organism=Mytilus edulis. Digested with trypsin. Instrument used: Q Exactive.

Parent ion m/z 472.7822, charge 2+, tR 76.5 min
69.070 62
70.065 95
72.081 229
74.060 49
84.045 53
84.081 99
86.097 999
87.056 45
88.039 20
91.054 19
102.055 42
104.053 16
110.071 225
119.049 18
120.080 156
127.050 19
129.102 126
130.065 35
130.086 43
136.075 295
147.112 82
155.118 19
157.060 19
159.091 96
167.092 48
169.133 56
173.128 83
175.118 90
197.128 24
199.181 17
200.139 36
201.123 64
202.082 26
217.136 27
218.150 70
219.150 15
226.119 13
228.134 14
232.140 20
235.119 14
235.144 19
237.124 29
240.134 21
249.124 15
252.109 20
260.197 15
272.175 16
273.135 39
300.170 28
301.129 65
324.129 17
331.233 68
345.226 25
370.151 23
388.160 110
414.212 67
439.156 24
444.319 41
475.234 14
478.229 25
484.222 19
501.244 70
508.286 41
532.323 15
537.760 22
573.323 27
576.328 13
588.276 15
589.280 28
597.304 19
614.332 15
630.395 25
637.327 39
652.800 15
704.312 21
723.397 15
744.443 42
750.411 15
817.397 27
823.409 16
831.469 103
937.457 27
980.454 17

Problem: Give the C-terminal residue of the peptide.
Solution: K (lysine).

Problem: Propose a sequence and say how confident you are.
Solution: ISNWLIAK
P(correct): 99%
Other contenders: none

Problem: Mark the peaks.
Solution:
84.081 immonium K-NH3
86.097 immonium L/I
87.056 immonium N
129.102 y1-H2O
130.086 y1-NH3
147.112 y1
159.091 immonium W
173.128 a2
200.139 y2-H2O
201.123 b2
218.150 y2
331.233 y3
370.151 int SNW-H2O
388.160 int SNW
414.212 int NWL
444.319 y4
484.222 b4-NH3
501.244 b4
597.304 b5-NH3
614.332 b5
630.395 y5
744.443 y6
831.469 y7

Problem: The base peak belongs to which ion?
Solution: mz=86.097; ion=immonium L/I; description=the immonium ion of leucine or isoleucine